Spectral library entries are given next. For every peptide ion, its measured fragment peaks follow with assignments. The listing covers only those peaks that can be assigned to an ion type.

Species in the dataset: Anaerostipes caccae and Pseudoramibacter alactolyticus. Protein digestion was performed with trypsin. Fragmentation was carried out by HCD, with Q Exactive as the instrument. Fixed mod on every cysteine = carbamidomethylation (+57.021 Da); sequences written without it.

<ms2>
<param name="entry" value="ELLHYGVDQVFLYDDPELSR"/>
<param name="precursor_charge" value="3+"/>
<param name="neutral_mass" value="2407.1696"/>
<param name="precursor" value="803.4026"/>
<mz_array>173.13 175.12 200.14 201.12 215.14 227.10 228.13 243.13 244.09 279.10 394.12 464.24 465.28 475.27 493.28 507.21 528.26 584.30 601.33 656.34 716.35 794.42 812.44 831.38 927.46 994.45 1038.50 1055.52 1107.54 1136.57 1154.59 1254.59 1283.66 1301.65 1414.74</mz_array>
<intensity_array>4 6 4 5 7 4 3 8 12 3 5 4 5 4 11 5 11 5 100 8 18 15 8 32 16 66 5 51 30 6 38 28 7 17 6</intensity_array>
<label>"internal-LS-CO" "y_1" "internal-QV-CO" "internal-LS" "a_2" "internal-PE" "internal-QV" "b_2" "internal-DQ" "internal-YD" "internal-YDD" "b_8++" "a_4" "b_4-H2O" "b_4" "internal-LYDD" "b_9++" "y_5-NH3" "y_5" "b_5" "y_6" "b_7-H2O" "b_7" "y_7" "b_8" "y_8" "b_9-NH3" "b_9" "y_9" "b_10-H2O" "b_10" "y_10" "b_11-H2O" "b_11" "b_12"</label>
</ms2>
Confidence: high, 99%

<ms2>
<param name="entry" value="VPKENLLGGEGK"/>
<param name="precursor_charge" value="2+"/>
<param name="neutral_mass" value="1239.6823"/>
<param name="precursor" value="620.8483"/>
<mz_array>86.10 87.06 102.05 129.10 130.09 147.11 169.13 186.12 197.13 204.13 226.08 228.13 244.09 325.22 355.20 357.18 390.21 447.22 454.26 522.79 560.30 562.30 562.80 571.31 673.38 695.41 787.43 898.45 916.47 1037.54 1044.57 1141.60</mz_array>
<intensity_array>50 7 5 64 8 16 18 7 11 30 6 7 5 5 6 6 18 30 5 21 15 5 5 100 11 7 15 7 42 6 30 8</intensity_array>
<label>"imm(L/I)" "imm(N)" "imm(E)" "y_1-H2O" "y_1-NH3" "y_1" "a_2" "y_2-H2O" "b_2" "y_2" "internal-GGE-H2O" "internal-LGG" "internal-GGE" "b_3" "internal-PKE" "internal-ENL" "y_4" "y_5" "b_4" "y_10++" "y_6" "y_11-H2O++" "y_11-NH3++" "y_11++" "y_7" "internal-PKENLL" "y_8" "y_9-H2O" "y_9" "b_10" "y_10" "y_11"</label>
</ms2>
Confidence: high, 99%